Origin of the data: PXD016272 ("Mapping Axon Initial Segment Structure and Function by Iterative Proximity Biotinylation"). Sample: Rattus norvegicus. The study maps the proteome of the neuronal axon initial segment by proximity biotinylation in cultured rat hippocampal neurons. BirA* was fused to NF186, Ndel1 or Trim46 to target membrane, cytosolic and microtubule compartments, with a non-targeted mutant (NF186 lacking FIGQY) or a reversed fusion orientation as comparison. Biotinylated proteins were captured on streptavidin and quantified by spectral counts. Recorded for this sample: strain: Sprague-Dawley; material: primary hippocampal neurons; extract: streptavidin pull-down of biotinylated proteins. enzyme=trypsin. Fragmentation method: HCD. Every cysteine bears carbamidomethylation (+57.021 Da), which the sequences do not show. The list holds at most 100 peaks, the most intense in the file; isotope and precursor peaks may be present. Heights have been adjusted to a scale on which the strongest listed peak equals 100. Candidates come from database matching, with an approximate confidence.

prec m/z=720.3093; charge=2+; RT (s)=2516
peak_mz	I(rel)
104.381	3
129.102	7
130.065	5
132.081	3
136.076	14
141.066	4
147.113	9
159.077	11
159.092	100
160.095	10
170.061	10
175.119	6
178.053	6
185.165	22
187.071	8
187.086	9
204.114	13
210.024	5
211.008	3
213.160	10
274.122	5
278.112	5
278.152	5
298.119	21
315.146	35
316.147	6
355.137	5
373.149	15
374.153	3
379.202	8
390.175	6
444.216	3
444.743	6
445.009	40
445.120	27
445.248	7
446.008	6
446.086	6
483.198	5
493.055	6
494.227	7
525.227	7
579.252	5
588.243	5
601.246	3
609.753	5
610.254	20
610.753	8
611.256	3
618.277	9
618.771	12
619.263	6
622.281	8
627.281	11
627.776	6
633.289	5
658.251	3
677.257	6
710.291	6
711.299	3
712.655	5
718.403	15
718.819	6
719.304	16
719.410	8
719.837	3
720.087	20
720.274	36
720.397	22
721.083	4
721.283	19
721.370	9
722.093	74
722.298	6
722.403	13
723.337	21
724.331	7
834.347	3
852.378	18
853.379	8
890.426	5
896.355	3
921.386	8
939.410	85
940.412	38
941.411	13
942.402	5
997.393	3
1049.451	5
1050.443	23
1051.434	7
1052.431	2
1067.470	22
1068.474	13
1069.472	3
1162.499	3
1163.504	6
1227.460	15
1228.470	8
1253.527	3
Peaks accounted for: 129.102 y1-18; 147.113 y1; 159.077 a2; 159.092 immonium W; 160.095 immonium W+i; 187.071 b2; 278.152 y2; 315.146 WQ internal; 316.147 WQ internal+i; 355.137 b3-18; 373.149 b3; 374.153 b3+i; 379.202 y3; 483.198 b4-18; 494.227 y4; 525.227 y9-18(2+); 588.243 b5; 618.277 y10-18(2+); 618.771 y10-17(2+); 622.281 y5; 627.281 y10(2+); 723.337 y6; 852.378 y7; 853.379 y7+i; 921.386 y8-18; 939.410 y8; 940.412 y8+i; 941.411 y8+2i; 1049.451 y9-18; 1050.443 y9-17; 1067.470 y9; 1068.474 y9+i; 1069.472 y9+2i
Candidates, best first:
1. GEWQSETQDTMK, confident, 99%
Modified residues: none
Molecular formula: C59H90N16O24S
Monoisotopic mass: 1438.6035 Da
Mass error: +0.4 ppm
Intensity explained: 45%
Bonds covered: 10 of 11
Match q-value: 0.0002
Protein match: Gamma-aminobutyric acid type B receptor subunit 1 (Gabbr1, Q9Z0U4)
Location: 863-874
Organism: Rattus norvegicus
Neutral mass: 1438.604 Da